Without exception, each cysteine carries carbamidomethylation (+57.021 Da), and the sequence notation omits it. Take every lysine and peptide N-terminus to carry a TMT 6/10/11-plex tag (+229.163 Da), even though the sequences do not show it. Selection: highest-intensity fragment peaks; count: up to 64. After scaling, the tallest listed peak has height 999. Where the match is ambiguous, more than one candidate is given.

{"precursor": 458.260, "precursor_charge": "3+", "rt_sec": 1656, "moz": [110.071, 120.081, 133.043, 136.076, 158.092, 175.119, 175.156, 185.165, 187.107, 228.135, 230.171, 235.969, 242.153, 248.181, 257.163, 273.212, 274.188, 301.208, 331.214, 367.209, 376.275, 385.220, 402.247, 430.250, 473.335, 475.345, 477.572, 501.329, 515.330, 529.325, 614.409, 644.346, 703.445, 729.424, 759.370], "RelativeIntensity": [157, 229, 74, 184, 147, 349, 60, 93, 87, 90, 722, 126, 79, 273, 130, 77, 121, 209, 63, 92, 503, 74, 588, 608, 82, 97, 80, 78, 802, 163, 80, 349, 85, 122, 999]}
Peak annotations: y1 = 175.12; y2 = 274.19; y3 = 402.25; y4 = 515.33; y6 = 729.42; b1 = 301.21; b2 = 430.25; b4 = 644.35; b5 = 759.37; y1-NH3 = 158.09; y2-NH3 = 257.16; y3-NH3 = 385.22; a1 = 273.21; a3 = 501.33; QV internal = 228.14; intact tag = 230.17
Match: AEVDDVIQVR
Certainty: near certain, 99%
PTMs: only the fixed ones
Monoisotopic mass: 1371.7561 Da
Explained intensity: 68%
Bonds covered: 8 of 9
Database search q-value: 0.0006
Protein match: Coagulation factor V (F5, P12259)
Protein's organism: Homo sapiens
Neutral mass: 1371.758 Da

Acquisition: The sample derives from Homo sapiens. Conditions of this sample: material: vitreous humor. The digesting enzyme was trypsin. The fragmentation method was HCD, and the measurements were made on Orbitrap Exploris 480.